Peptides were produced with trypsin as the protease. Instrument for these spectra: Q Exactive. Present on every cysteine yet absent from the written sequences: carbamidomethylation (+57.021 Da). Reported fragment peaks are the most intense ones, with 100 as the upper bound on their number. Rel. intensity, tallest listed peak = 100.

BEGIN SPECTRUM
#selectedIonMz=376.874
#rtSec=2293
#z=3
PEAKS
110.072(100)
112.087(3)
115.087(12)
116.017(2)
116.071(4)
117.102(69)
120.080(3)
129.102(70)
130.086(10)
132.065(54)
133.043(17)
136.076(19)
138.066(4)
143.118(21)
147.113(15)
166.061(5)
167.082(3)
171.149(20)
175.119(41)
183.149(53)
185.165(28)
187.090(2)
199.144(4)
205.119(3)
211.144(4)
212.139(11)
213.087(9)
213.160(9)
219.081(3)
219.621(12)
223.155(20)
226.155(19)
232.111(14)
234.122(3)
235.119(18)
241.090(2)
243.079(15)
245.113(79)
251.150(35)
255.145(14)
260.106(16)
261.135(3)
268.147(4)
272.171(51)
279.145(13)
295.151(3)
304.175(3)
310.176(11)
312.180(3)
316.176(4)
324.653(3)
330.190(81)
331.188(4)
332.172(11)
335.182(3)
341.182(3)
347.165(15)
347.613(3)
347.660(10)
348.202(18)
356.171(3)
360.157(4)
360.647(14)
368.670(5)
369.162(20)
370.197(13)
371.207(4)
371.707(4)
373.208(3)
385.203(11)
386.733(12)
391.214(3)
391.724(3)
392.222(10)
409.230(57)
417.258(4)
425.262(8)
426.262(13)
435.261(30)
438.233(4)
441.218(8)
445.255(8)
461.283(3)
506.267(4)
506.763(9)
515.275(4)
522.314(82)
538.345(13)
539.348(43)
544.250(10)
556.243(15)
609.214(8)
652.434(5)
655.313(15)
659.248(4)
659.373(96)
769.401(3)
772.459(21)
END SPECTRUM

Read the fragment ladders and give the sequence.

Converting the precursor at m/z 376.874 (3+) to neutral mass gives 1127.600 Da.

Start at 19.018 (water plus a proton) and follow the y series from the C-terminus:
y1 175.119: +156.101 = R
y2 272.171: +97.052 = P
y3 409.230: +137.059 = H
y4 522.314: +113.084 = L/I
y5 659.373: +137.059 = H
y6 772.459: +113.086 = L/I
Remainder from the last y ion to MH+: 356.15 = a gap of unknown composition

Partial sequence: <gap 356.15>LHLHPR. L stands for leucine or isoleucine, which have the same mass.

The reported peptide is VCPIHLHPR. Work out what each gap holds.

Gap 356.15 -> VC(+57.02)P (356.152)
Peptide mass: 1127.602 Da (calculated).

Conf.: confident, 99%
Labelled peaks:
* 110.072 = H immonium
* 659.373 = y5
* 522.314 = y4
* 330.190 = y5++
* 409.230 = y3
* 272.171 = y2
* 175.119 = y1
* 435.261 = y7++
* 772.459 = y6
* 348.202 = int(PIH)
* 133.043 = C(cam) immonium
* 260.106 = b2
* 232.111 = a2
* 255.145 = y2-NH3
* 386.733 = y6++
* 506.763 = y8-NH3++
* 515.275 = y8++
* 205.119 = y3++
* 112.087 = R-NH3 immonium
* 295.151 = b5-H2O++